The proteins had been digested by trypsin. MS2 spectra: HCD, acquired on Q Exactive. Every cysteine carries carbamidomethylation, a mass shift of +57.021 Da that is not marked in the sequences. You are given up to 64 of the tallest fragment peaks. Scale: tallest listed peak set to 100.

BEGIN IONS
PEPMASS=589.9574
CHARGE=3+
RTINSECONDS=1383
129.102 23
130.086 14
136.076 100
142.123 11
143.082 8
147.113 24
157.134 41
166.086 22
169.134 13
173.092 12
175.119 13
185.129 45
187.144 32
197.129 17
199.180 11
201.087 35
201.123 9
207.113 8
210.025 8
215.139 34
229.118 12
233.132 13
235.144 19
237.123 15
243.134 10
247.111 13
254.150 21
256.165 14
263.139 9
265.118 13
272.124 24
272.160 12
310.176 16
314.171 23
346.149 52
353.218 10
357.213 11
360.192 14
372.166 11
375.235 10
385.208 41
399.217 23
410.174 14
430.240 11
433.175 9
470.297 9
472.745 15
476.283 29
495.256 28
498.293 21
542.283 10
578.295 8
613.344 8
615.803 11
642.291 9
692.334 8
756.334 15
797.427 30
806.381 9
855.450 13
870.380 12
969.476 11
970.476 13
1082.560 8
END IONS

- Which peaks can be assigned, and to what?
  y1 = 147.113 | y2 = 310.176 | y5 = 495.256 | y6 = 642.291 | y7 = 756.334 | y8 = 870.380 | y13(2+) = 692.334 | b2 = 185.129 | b3 = 256.165 | b4 = 385.208 | b5 = 498.293 | y1-H2O = 129.102 | y1-NH3 = 130.086 | y6-CH4SO = 578.295 | y8-CH4SO = 806.381 | a2 = 157.134 | a4 = 357.213 | a5 = 470.297 | internal AAE = 272.124 | internal AEI = 314.171 | imm(Y) = 136.076

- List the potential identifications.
  LAAEIIDATNNM[Oxidation]GGAYK (99%)

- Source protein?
  Small ribosomal subunit protein uS7 (rpsG, A3DIZ8, Acetivibrio thermocellus), residues 120 to 136.

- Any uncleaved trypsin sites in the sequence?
  It has none.

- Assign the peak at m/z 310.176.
  The ion at m/z 310.176 is y2, corresponding to the last 2 residues (YK), charge 1+.